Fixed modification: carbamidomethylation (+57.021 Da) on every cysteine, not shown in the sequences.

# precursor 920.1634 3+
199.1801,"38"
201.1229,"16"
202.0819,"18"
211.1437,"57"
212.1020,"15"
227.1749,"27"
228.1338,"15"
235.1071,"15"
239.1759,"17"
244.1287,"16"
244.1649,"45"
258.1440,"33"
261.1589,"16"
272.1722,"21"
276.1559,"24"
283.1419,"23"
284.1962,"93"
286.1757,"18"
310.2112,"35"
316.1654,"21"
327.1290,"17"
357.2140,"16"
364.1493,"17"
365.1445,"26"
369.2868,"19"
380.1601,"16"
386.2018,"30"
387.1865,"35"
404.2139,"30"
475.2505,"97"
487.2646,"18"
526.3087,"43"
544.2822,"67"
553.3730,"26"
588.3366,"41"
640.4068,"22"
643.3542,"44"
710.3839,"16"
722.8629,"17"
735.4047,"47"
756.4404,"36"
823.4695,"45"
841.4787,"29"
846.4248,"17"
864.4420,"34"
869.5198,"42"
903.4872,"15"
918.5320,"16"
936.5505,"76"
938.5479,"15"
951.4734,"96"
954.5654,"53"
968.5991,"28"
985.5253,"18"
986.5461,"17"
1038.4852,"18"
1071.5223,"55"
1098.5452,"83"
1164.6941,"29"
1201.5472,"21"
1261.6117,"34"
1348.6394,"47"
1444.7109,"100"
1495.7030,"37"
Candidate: LLSGVGIGGSIPIVFSYFSEFLAQEK
Confidence: confident, 99%
Modified residues: none
Elemental formula: C131H200N28O37
Calculated monoisotopic mass: 2757.4629 Da
Error: +2.0 ppm
Cleavages seen: 16 of 25
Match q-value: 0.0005
Source protein: Synaptic vesicle glycoprotein 2A (Sv2a, Q9JIS5)
Species: Mus musculus
Ions assigned: 199.18 (a2), 201.12 (internal-LS), 202.08 (internal-GGS), 211.14 (internal-IP), 227.17 (b2), 228.13 (internal-GIG), 235.11 (internal-FS), 244.13 (internal-SGV), 258.14 (y2-H2O), 261.16 (internal-FL), 276.16 (y2), 310.21 (internal-PIV), 357.21 (internal-LSGV), 364.15 (internal-FSE), 386.20 (y3-H2O), 387.19 (y3-NH3), 404.21 (y3), 475.25 (y4), 588.34 (y5), 640.41 (b7), 735.40 (y6), 823.47 (b10-H2O), 841.48 (b10), 846.42 (y7-H2O), 864.44 (y7), 936.55 (b11-H2O), 951.47 (y8), 954.57 (b11), 1098.55 (y9), 1164.69 (b13), 1261.61 (y10), 1348.64 (y11), 1495.70 (y12)

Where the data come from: The material is from Mus musculus. The sample: genotype: wild type. Protease used: trypsin. For these measurements the instrument was Q Exactive Plus and fragmentation was done by HCD.